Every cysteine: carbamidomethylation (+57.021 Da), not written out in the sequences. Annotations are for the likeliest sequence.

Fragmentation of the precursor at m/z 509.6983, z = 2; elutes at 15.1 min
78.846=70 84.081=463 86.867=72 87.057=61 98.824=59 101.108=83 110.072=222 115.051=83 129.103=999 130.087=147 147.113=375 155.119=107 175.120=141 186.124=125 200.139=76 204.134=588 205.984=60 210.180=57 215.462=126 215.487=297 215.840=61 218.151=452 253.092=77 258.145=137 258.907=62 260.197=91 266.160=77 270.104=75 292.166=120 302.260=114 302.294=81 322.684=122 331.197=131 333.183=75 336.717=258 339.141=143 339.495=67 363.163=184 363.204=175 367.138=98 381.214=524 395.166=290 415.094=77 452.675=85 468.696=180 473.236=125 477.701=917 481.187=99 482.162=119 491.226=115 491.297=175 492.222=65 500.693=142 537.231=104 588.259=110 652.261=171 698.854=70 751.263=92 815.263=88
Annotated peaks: {"y1": 147.11, "y2": 204.13, "y3": 333.18, "y5": 537.23, "y6": 652.26, "y7^2": 395.17, "y8^2": 452.68, "y9^2": 481.19, "b2": 115.05, "b4": 367.14, "b5": 482.16, "b8": 815.26, "y1-H2O": 129.10, "y1-NH3": 130.09, "y2-H2O": 186.12, "y5-CH4SO": 473.24, "y6-CH4SO": 588.26, "y7-CH4SO^2": 363.16, "b8-CH4SO": 751.26, "a2": 87.06, "a4": 339.14, "p-CH4SO^2": 477.70, "p-H2O^2": 500.69, "immonium K-NH3": 84.08, "immonium K": 101.11, "immonium H": 110.07}
Rank 1: GGDHDGM[Oxidation]EGK 0.99
Formula: C38H59N13O18S; Precursor mass error: -0.1 ppm; Matched intensity: 58%; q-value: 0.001; From protein: NADH dehydrogenase [ubiquinone] 1 beta subcomplex subunit 7 (Esi_0355_0019, D7FZ56); Position in protein: 2-11; Protein's organism: Ectocarpus siliculosus

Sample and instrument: Sample species: Ectocarpus siliculosus. The study surveys histone post-translational modifications in the brown alga Ectocarpus by mass spectrometry of gel-purified histones. It combines this census with ChIP-seq and RNA-seq of sporophyte and gametophyte generations to relate histone marks to generation-biased gene expression. The deposited runs are identification runs. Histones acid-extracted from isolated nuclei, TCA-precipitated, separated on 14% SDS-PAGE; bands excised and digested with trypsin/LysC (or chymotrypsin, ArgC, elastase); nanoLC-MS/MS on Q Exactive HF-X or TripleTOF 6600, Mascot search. The proteins had been digested by trypsin. Which instrument and fragmentation? Q Exactive HF-X and HCD.